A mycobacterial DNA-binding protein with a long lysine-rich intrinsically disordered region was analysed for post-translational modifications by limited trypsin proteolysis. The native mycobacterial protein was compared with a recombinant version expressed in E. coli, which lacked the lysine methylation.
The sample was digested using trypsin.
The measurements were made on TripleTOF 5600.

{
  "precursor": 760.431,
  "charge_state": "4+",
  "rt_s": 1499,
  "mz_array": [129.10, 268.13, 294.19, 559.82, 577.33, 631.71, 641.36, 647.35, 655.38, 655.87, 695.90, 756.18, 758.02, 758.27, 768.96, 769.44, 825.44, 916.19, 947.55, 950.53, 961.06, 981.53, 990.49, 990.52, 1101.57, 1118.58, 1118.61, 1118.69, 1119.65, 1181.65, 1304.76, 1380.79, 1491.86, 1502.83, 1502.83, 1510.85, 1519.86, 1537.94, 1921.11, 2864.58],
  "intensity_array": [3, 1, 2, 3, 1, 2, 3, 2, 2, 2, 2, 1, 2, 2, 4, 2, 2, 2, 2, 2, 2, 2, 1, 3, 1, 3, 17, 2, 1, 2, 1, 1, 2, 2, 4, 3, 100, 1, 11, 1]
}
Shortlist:
* VARNPRTGETVKVKPTSVPAFRPGAQFK (90%)
Matched intensity: 79%
Measured neutral mass: 3037.695 Da
Order not fixed by the main ion series: V1-E9, T10-V11, V13-K14, P15-V18, P19-A20, F21-R22, P23-Q26, F27-K28
Fragment matches:
b14-NH3 1519.86
y10 1118.61
b18 1921.11
b14++ 768.96
y10++ 559.82
y1-H2O 129.10
y6 647.35
b18++ 961.06
y14 1502.83
y8 950.53
b9 981.53
b12++ 655.38
b13-H2O++ 695.90
b11 1181.65
y2 294.19
p-NH3++++ 756.18
y10-NH3 1101.57
y16+++ 577.33